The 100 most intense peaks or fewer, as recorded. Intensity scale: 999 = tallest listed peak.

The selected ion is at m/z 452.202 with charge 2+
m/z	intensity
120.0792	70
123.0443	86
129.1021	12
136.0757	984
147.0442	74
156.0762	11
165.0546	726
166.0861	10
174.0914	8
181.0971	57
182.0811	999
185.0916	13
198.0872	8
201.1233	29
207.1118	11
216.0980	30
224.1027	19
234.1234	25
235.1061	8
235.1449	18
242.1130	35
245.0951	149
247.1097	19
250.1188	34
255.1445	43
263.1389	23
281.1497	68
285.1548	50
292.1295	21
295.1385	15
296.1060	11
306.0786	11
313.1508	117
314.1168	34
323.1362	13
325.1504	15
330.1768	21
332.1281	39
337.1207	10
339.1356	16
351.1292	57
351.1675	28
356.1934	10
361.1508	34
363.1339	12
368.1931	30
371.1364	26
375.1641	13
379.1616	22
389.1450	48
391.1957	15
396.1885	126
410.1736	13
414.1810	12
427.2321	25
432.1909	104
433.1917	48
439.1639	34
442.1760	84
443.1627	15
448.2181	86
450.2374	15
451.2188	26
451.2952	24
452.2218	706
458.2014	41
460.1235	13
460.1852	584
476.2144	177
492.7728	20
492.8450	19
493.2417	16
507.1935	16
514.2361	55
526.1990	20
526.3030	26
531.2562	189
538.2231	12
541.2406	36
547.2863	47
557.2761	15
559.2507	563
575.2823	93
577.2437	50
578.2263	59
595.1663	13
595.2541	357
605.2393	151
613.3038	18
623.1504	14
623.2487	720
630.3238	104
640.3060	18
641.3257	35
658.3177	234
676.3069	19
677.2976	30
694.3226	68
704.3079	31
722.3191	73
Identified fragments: y1+ 182.0811; y2+ 281.1497; b2+ 245.0951; b3+ 332.1281; b4+ 389.1450; b5+ 460.1852; b6+ 623.2487; b7+ 722.3191; y2-H2O+ 263.1389; b2-CH4SO+ 181.0971; b3-H2O+ 314.1168; b4-CH4SO+ 325.1504; b4-H2O+ 371.1364; b5-CH4SO+ 396.1885; b5-H2O+ 442.1760; b6-CH4SO+ 559.2507; b6-H2O+ 605.2393; b7-CH4SO+ 658.3177; b7-H2O+ 704.3079; a4+ 361.1508; a5+ 432.1909; a6+ 595.2541; a7+ 694.3226; PS internal 185.0916; SGA-H2O internal 198.0872; AY-CO internal 207.1118; SGA internal 216.0980; PSG-H2O internal 224.1027; AY internal 235.1061; PSG internal 242.1130; GAY internal 292.1295; PSGA internal 313.1508; SGAY internal 379.1616; GAYV internal 391.1957; PSGAY internal 476.2144; PSGAYV internal 575.2823; imm(Y) 136.0757; a5+ iso1 433.1917
Best hit: M[Oxidation]PSGAYVY
Probability correct: 99%
Alternative assignments: none in contention
Modified residues: oxidation on M1
Intensity explained: 65%
Bond coverage: 6 of 7
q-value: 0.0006
Organism: Homo sapiens
Stretches of unproven order: M1-P2

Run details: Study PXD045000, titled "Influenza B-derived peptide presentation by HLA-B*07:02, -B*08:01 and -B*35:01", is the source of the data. This sample is of Homo sapiens origin. The study identifies influenza B virus peptides presented by HLA-B*07:02, -B*08:01 and -B*35:01, using C1R B-lymphoblastoid cells transfected with each allele, infected with influenza B or left uninfected, and profiling HLA class I immunopeptidomes. This deposit holds the uninfected C1R.B*07:02 and C1R.B*35:01 samples, each split into 9 peptide fraction pools. Conditions of this sample: strain: C1R.B*35:01; material: B-lymphoblastoid cells; genotype: transfected with HLA-B*35:01; treatment: uninfected; extract: HLA class I peptides immunopurified with W6/32 antibody; fraction: pool 5. The peptides were measured without protease digestion. Acquired on Q Exactive.